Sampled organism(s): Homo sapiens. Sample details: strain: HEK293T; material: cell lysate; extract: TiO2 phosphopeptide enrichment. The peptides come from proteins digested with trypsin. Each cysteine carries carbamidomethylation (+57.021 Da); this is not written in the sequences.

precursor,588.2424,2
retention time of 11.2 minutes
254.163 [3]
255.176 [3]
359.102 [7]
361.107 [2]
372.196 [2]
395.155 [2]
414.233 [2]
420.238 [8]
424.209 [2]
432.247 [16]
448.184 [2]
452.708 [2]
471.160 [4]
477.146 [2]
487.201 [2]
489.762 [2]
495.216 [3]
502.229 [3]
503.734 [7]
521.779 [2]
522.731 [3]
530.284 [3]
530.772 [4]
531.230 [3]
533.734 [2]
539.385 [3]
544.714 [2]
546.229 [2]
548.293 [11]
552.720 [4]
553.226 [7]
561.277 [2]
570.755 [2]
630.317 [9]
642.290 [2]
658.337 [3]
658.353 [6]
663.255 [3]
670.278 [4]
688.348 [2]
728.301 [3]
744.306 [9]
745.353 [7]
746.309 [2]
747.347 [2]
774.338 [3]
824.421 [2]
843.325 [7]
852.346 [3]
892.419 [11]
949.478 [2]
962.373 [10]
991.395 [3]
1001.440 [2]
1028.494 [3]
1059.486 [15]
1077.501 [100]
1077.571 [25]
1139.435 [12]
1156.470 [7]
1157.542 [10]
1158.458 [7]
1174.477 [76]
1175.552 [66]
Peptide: ANFDKES(+79.97)ER
Estimated confidence: 90%
Competing matches: none
Modifications: phosphorylation on S7
Elemental formula: C45H71N14O21P
Precursor mass error: +4.0 ppm
Intensity explained: 11%
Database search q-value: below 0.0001
Source protein: Importin subunit beta-1 (KPNB1, Q14974)
Marked peaks:
* 448.184 = b4
* 471.160 = y3
* 502.229 = y4-H3PO4
* 503.734 = y8-H3PO4^2+
* 552.720 = y8^2+
* 630.317 = y5-H3PO4
* 728.301 = y5
* 745.353 = y6-H3PO4
* 774.338 = b7-H3PO4
* 843.325 = y6
* 892.419 = y7-H3PO4